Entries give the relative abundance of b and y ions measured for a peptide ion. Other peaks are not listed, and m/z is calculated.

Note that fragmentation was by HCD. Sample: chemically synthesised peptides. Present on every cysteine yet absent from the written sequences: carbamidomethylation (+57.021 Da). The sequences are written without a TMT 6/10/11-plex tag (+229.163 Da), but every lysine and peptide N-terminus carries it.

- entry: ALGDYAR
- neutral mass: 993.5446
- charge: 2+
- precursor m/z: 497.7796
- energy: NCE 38
175.119=61% y1+
246.156=4% y2+
301.207=22% b1+
409.219=82% y3+
414.291=11% b2+
471.313=8% b3+
524.246=2% y4+
581.268=6% y5+
586.340=100% b4+
694.352=8% y6+
749.403=20% b5+
820.440=10% b6+

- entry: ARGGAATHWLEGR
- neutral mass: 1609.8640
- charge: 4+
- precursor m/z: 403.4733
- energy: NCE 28
175.119=8% y1+
229.158=3% b2++
232.140=33% y2+
301.207=1% b1+
317.849=21% b8+++
321.698=2% b5++
330.677=9% y5++
357.216=13% b6++
361.183=51% y3+
379.875=30% b9+++
407.740=82% b7++
417.570=7% b10+++
449.730=1% y7++
460.584=3% b11+++
474.267=72% y4+
476.270=100% b8++
479.591=1% b12+++
485.249=4% y8++
569.309=2% b9++
660.346=27% y5+
713.426=2% b6+
814.473=9% b7+

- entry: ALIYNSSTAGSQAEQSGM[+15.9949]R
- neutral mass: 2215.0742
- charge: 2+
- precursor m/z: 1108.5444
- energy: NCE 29
175.119=10% y1+
301.207=50% b1+
414.291=80% b2+
527.375=100% b3+
594.266=10% y5+
690.439=40% b4+
804.482=30% b5+
891.514=20% b6+
978.546=20% b7+
1066.458=20% y10+
1079.593=20% b8+
1137.495=10% y11+
1150.631=20% b9+
1207.652=10% b10+
1412.607=10% y14+
1422.743=10% b12+
1493.780=10% b13+
1526.650=10% y15+
1622.822=20% b14+
1689.713=20% y16+

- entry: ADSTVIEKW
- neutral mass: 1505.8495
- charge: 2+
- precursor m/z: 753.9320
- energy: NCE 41
205.097=1% y1+
301.207=30% b1+
416.234=98% b2+
503.266=36% b3+
562.355=44% y2+
604.314=100% b4+
651.887=7% b8++
691.398=27% y3+
703.382=87% b5+
804.482=21% y4+
816.466=39% b6+
903.550=8% y5+
945.509=25% b7+
1004.598=4% y6+
1091.630=9% y7+
1206.657=4% y8+

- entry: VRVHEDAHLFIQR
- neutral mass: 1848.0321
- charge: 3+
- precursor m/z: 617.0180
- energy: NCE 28
175.119=80% y1+
243.174=10% b2++
303.178=15% y2+
361.237=10% b4++
407.240=15% y6++
416.262=10% y3+
425.758=10% b5++
442.759=10% y7++
483.272=100% b6++
485.340=5% b2+
518.790=25% b7++
563.330=55% y4+
587.320=95% b8++
643.862=40% b9++
676.414=50% y5+
717.396=30% b10++
773.938=10% b11++
813.473=25% y6+
837.968=20% b12++
884.510=50% y7+
965.537=30% b6+
999.537=15% y8+
1036.574=20% b7+
1128.580=10% y9+
1265.639=5% y10+